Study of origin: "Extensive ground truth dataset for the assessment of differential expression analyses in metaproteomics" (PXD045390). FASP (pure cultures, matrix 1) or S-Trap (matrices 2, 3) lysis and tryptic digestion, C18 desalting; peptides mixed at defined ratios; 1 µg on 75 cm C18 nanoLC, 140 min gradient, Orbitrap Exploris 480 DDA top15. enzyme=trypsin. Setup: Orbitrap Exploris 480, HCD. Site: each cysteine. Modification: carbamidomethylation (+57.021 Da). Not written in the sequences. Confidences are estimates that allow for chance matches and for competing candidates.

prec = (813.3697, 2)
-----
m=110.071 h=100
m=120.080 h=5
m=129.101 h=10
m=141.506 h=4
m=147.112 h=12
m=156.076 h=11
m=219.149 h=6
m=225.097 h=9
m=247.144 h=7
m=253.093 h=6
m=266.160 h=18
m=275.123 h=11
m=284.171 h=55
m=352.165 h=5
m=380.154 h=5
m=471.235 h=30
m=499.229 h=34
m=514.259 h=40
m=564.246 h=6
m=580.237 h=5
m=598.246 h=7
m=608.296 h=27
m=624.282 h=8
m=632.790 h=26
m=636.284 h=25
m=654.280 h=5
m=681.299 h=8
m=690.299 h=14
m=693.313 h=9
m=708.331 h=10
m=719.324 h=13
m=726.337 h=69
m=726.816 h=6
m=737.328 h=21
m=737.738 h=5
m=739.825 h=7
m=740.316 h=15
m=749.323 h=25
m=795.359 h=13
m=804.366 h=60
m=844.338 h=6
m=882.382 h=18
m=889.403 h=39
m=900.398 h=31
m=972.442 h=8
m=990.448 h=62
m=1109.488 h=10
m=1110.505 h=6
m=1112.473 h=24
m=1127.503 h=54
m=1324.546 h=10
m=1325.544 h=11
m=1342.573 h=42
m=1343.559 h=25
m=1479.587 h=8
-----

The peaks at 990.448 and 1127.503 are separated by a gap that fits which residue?
Gap of 137.055 observed, consistent with residue mass 137.059 for histidine (H).

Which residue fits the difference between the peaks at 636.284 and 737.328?
The gap equals 101.044 and corresponds to threonine (T), which has a residue mass of 101.048.

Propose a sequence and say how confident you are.
FVDHHTYPDTEHK
Est. probability: 0.99

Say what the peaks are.
m/z 147.112: y1
m/z 284.171: y2
m/z 514.259: y4
m/z 726.337: y6
m/z 889.403: y7
m/z 990.448: y8
m/z 1127.503: y9
m/z 632.790: y10^2+
m/z 690.299: y11^2+
m/z 739.825: y12^2+
m/z 247.144: b2
m/z 499.229: b4
m/z 636.284: b5
m/z 737.328: b6
m/z 900.398: b7
m/z 1112.473: b9
m/z 1342.573: b11
m/z 740.316: b12^2+
m/z 129.101: y1-18
m/z 266.160: y2-18
m/z 708.331: y6-18
m/z 972.442: y8-18
m/z 1109.488: y9-18
m/z 624.282: y10-17^2+
m/z 681.299: y11-18^2+
m/z 719.324: b6-18
m/z 882.382: b7-18
m/z 1324.546: b11-18
m/z 219.149: a2
m/z 471.235: a4
m/z 608.296: a5
m/z 804.366: precursor-18^2+
m/z 225.097: internal DH-28
m/z 253.093: internal DH
m/z 275.123: internal HH
m/z 580.237: internal PDTEH
m/z 110.071: imm H
m/z 120.080: imm F
m/z 1325.544: b11-18 13C

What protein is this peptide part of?
2-isopropylmalate synthase (leuA, Q1MDH6, Rhizobium johnstonii), residues 444 to 456; the same sequence is also encoded elsewhere (other genes: 1).

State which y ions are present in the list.
y1, y2, y4, y6, y7, y8, y9, y10, y11 and y12.